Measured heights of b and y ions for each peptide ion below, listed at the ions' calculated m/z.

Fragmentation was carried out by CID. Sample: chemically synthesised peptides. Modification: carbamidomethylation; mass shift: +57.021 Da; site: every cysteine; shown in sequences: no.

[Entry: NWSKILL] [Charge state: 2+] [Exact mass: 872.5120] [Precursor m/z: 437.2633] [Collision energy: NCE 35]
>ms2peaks
mass_to_charge=132.102 rel=6 annotation=y1
mass_to_charge=245.186 rel=4 annotation=y2
mass_to_charge=301.130 rel=46 annotation=b2
mass_to_charge=315.174 rel=1 annotation=b5++
mass_to_charge=358.270 rel=8 annotation=y3
mass_to_charge=371.716 rel=11 annotation=b6++
mass_to_charge=380.242 rel=10 annotation=y6++
mass_to_charge=388.162 rel=2 annotation=b3
mass_to_charge=486.365 rel=6 annotation=y4
mass_to_charge=516.257 rel=2 annotation=b4
mass_to_charge=573.397 rel=100 annotation=y5
mass_to_charge=629.341 rel=5 annotation=b5
mass_to_charge=742.425 rel=19 annotation=b6
mass_to_charge=759.476 rel=2 annotation=y6

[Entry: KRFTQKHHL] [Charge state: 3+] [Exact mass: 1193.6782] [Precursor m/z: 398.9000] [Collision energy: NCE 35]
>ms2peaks
mass_to_charge=132.102 rel=27 annotation=y1
mass_to_charge=203.614 rel=18 annotation=y3++
mass_to_charge=269.161 rel=91 annotation=y2
mass_to_charge=382.214 rel=45 annotation=y6++
mass_to_charge=406.220 rel=36 annotation=y3
mass_to_charge=455.748 rel=27 annotation=y7++
mass_to_charge=463.770 rel=27 annotation=b7++
mass_to_charge=532.299 rel=100 annotation=b8++
mass_to_charge=533.319 rel=27 annotation=b4
mass_to_charge=534.315 rel=82 annotation=y4
mass_to_charge=661.378 rel=27 annotation=b5
mass_to_charge=789.473 rel=9 annotation=b6

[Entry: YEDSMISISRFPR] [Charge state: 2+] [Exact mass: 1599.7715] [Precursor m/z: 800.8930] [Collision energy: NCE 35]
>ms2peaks
mass_to_charge=272.172 rel=3 annotation=y2
mass_to_charge=293.113 rel=3 annotation=b2
mass_to_charge=388.232 rel=2 annotation=y6++
mass_to_charge=408.140 rel=3 annotation=b3
mass_to_charge=419.240 rel=4 annotation=y3
mass_to_charge=431.748 rel=2 annotation=y7++
mass_to_charge=488.290 rel=2 annotation=y8++
mass_to_charge=495.172 rel=2 annotation=b4
mass_to_charge=553.811 rel=3 annotation=y9++
mass_to_charge=575.341 rel=1 annotation=y4
mass_to_charge=597.327 rel=100 annotation=y10++
mass_to_charge=626.213 rel=2 annotation=b5
mass_to_charge=654.840 rel=41 annotation=y11++
mass_to_charge=662.373 rel=4 annotation=y5
mass_to_charge=665.311 rel=4 annotation=b11++
mass_to_charge=719.361 rel=3 annotation=y12++
mass_to_charge=739.297 rel=4 annotation=b6
mass_to_charge=775.457 rel=3 annotation=y6
mass_to_charge=862.489 rel=4 annotation=y7
mass_to_charge=975.573 rel=3 annotation=y8
mass_to_charge=1026.445 rel=2 annotation=b9
mass_to_charge=1182.546 rel=7 annotation=b10
mass_to_charge=1329.614 rel=4 annotation=b11
mass_to_charge=1426.667 rel=3 annotation=b12

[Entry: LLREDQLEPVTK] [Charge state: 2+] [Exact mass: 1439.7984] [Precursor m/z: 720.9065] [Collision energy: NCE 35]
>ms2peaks
mass_to_charge=248.160 rel=10 annotation=y2
mass_to_charge=343.708 rel=1 annotation=y6++
mass_to_charge=347.229 rel=2 annotation=y3
mass_to_charge=383.277 rel=3 annotation=b3
mass_to_charge=434.748 rel=1 annotation=b7++
mass_to_charge=444.282 rel=44 annotation=y4
mass_to_charge=499.269 rel=1 annotation=b8++
mass_to_charge=512.319 rel=1 annotation=b4
mass_to_charge=547.796 rel=7 annotation=b9++
mass_to_charge=573.324 rel=6 annotation=y5
mass_to_charge=597.330 rel=2 annotation=b10++
mass_to_charge=627.346 rel=26 annotation=b5
mass_to_charge=647.854 rel=3 annotation=b11++
mass_to_charge=664.364 rel=2 annotation=y11++
mass_to_charge=686.408 rel=6 annotation=y6
mass_to_charge=755.405 rel=5 annotation=b6
mass_to_charge=814.467 rel=12 annotation=y7
mass_to_charge=868.489 rel=13 annotation=b7
mass_to_charge=929.494 rel=2 annotation=y8
mass_to_charge=997.531 rel=100 annotation=b8
mass_to_charge=1058.536 rel=2 annotation=y9
mass_to_charge=1094.584 rel=1 annotation=b9
mass_to_charge=1193.652 rel=29 annotation=b10
mass_to_charge=1294.700 rel=8 annotation=b11

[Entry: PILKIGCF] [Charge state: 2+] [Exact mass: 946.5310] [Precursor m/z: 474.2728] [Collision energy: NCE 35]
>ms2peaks
mass_to_charge=166.086 rel=11 annotation=y1
mass_to_charge=211.144 rel=27 annotation=b2
mass_to_charge=324.228 rel=14 annotation=b3
mass_to_charge=326.117 rel=4 annotation=y2
mass_to_charge=383.138 rel=9 annotation=y3
mass_to_charge=391.733 rel=9 annotation=b7++
mass_to_charge=452.323 rel=7 annotation=b4
mass_to_charge=496.222 rel=7 annotation=y4
mass_to_charge=565.407 rel=4 annotation=b5
mass_to_charge=624.317 rel=16 annotation=y5
mass_to_charge=737.401 rel=100 annotation=y6
mass_to_charge=782.459 rel=9 annotation=b7
mass_to_charge=850.486 rel=9 annotation=y7

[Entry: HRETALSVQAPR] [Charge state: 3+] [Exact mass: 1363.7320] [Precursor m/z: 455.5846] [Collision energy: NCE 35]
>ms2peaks
mass_to_charge=175.119 rel=4 annotation=y1
mass_to_charge=212.109 rel=2 annotation=b3++
mass_to_charge=236.137 rel=5 annotation=y4++
mass_to_charge=262.632 rel=2 annotation=b4++
mass_to_charge=272.172 rel=13 annotation=y2
mass_to_charge=285.672 rel=13 annotation=y5++
mass_to_charge=294.167 rel=1 annotation=b2
mass_to_charge=298.151 rel=12 annotation=b5++
mass_to_charge=329.188 rel=7 annotation=y6++
mass_to_charge=343.209 rel=45 annotation=y3
mass_to_charge=354.693 rel=54 annotation=b6++
mass_to_charge=385.730 rel=7 annotation=y7++
mass_to_charge=398.209 rel=65 annotation=b7++
mass_to_charge=447.743 rel=44 annotation=b8++
mass_to_charge=471.267 rel=100 annotation=y4
mass_to_charge=471.772 rel=24 annotation=y9++
mass_to_charge=511.773 rel=42 annotation=b9++
mass_to_charge=524.258 rel=1 annotation=b4
mass_to_charge=547.291 rel=16 annotation=b10++
mass_to_charge=570.336 rel=27 annotation=y5
mass_to_charge=595.295 rel=17 annotation=b5
mass_to_charge=614.344 rel=2 annotation=y11++
mass_to_charge=657.368 rel=36 annotation=y6
mass_to_charge=708.379 rel=20 annotation=b6
mass_to_charge=770.452 rel=3 annotation=y7
mass_to_charge=795.411 rel=13 annotation=b7
mass_to_charge=894.479 rel=6 annotation=b8

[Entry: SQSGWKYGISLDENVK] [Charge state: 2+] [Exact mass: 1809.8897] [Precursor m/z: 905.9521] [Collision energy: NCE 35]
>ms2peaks
mass_to_charge=303.130 rel=2 annotation=b3
mass_to_charge=360.224 rel=6 annotation=y3
mass_to_charge=459.251 rel=3 annotation=y8++
mass_to_charge=487.761 rel=1 annotation=y9++
mass_to_charge=489.267 rel=23 annotation=y4
mass_to_charge=546.231 rel=16 annotation=b5
mass_to_charge=569.293 rel=1 annotation=y10++
mass_to_charge=604.294 rel=15 annotation=y5
mass_to_charge=633.340 rel=5 annotation=y11++
mass_to_charge=674.326 rel=9 annotation=b6
mass_to_charge=717.378 rel=12 annotation=y6
mass_to_charge=726.380 rel=6 annotation=y12++
mass_to_charge=754.891 rel=21 annotation=y13++
mass_to_charge=783.365 rel=4 annotation=b14++
mass_to_charge=798.407 rel=32 annotation=y14++
mass_to_charge=804.410 rel=54 annotation=y7
mass_to_charge=832.899 rel=17 annotation=b15++
mass_to_charge=837.389 rel=29 annotation=b7
mass_to_charge=862.436 rel=3 annotation=y15++
mass_to_charge=894.410 rel=5 annotation=b8
mass_to_charge=917.494 rel=9 annotation=y8
mass_to_charge=974.515 rel=80 annotation=y9
mass_to_charge=1007.495 rel=32 annotation=b9
mass_to_charge=1094.526 rel=6 annotation=b10
mass_to_charge=1137.579 rel=100 annotation=y10
mass_to_charge=1207.611 rel=13 annotation=b11
mass_to_charge=1265.674 rel=45 annotation=y11
mass_to_charge=1322.638 rel=39 annotation=b12
mass_to_charge=1451.753 rel=16 annotation=y12
mass_to_charge=1508.774 rel=6 annotation=y13
mass_to_charge=1565.723 rel=8 annotation=b14
mass_to_charge=1595.806 rel=9 annotation=y14
mass_to_charge=1664.792 rel=9 annotation=b15

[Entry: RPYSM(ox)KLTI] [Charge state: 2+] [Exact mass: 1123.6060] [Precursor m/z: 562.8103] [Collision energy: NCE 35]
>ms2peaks
mass_to_charge=233.150 rel=29 annotation=y2
mass_to_charge=254.161 rel=13 annotation=b2
mass_to_charge=390.197 rel=10 annotation=b6++
mass_to_charge=417.224 rel=10 annotation=b3
mass_to_charge=446.739 rel=81 annotation=b7++
mass_to_charge=474.329 rel=23 annotation=y4
mass_to_charge=497.263 rel=100 annotation=b8++
mass_to_charge=504.257 rel=6 annotation=b4
mass_to_charge=651.292 rel=19 annotation=b5
mass_to_charge=779.387 rel=42 annotation=b6
mass_to_charge=892.471 rel=48 annotation=b7
mass_to_charge=968.512 rel=3 annotation=y8

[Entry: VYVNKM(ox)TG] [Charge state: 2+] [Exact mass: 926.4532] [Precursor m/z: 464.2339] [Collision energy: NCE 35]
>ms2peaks
mass_to_charge=177.087 rel=6 annotation=y2
mass_to_charge=263.139 rel=56 annotation=b2
mass_to_charge=324.122 rel=3 annotation=y3
mass_to_charge=333.168 rel=5 annotation=y6++
mass_to_charge=362.207 rel=18 annotation=b3
mass_to_charge=376.194 rel=2 annotation=b6++
mass_to_charge=414.700 rel=8 annotation=y7++
mass_to_charge=426.718 rel=16 annotation=b7++
mass_to_charge=452.217 rel=6 annotation=y4
mass_to_charge=476.250 rel=2 annotation=b4
mass_to_charge=566.260 rel=31 annotation=y5
mass_to_charge=604.345 rel=2 annotation=b5
mass_to_charge=665.329 rel=100 annotation=y6
mass_to_charge=751.381 rel=8 annotation=b6
mass_to_charge=828.392 rel=4 annotation=y7

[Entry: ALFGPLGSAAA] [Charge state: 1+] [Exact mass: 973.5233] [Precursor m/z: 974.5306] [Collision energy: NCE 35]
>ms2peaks
mass_to_charge=486.271 rel=2 annotation=b5
mass_to_charge=489.267 rel=1 annotation=y6
mass_to_charge=586.320 rel=15 annotation=y7
mass_to_charge=599.355 rel=14 annotation=b6
mass_to_charge=643.341 rel=26 annotation=y8
mass_to_charge=656.377 rel=12 annotation=b7
mass_to_charge=743.409 rel=14 annotation=b8
mass_to_charge=790.409 rel=24 annotation=y9
mass_to_charge=814.446 rel=47 annotation=b9
mass_to_charge=885.483 rel=100 annotation=b10
mass_to_charge=903.493 rel=3 annotation=y10

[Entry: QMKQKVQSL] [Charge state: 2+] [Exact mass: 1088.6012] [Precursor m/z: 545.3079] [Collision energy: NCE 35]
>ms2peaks
mass_to_charge=219.134 rel=26 annotation=y2
mass_to_charge=347.193 rel=26 annotation=y3
mass_to_charge=388.201 rel=11 annotation=b3
mass_to_charge=415.758 rel=58 annotation=y7++
mass_to_charge=436.245 rel=42 annotation=b7++
mass_to_charge=446.261 rel=21 annotation=y4
mass_to_charge=479.761 rel=100 annotation=b8++
mass_to_charge=481.279 rel=47 annotation=y8++
mass_to_charge=516.260 rel=21 annotation=b4
mass_to_charge=574.356 rel=37 annotation=y5
mass_to_charge=644.355 rel=11 annotation=b5
mass_to_charge=702.414 rel=53 annotation=y6
mass_to_charge=743.423 rel=16 annotation=b6
mass_to_charge=830.509 rel=63 annotation=y7
mass_to_charge=871.482 rel=5 annotation=b7
mass_to_charge=961.550 rel=5 annotation=y8

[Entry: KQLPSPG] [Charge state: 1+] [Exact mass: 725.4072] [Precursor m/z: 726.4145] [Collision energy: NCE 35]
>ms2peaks
mass_to_charge=257.161 rel=2 annotation=b2
mass_to_charge=260.124 rel=8 annotation=y3
mass_to_charge=357.177 rel=32 annotation=y4
mass_to_charge=370.245 rel=100 annotation=b3
mass_to_charge=467.298 rel=6 annotation=b4
mass_to_charge=470.261 rel=64 annotation=y5
mass_to_charge=554.330 rel=64 annotation=b5
mass_to_charge=598.320 rel=8 annotation=y6
mass_to_charge=651.382 rel=3 annotation=b6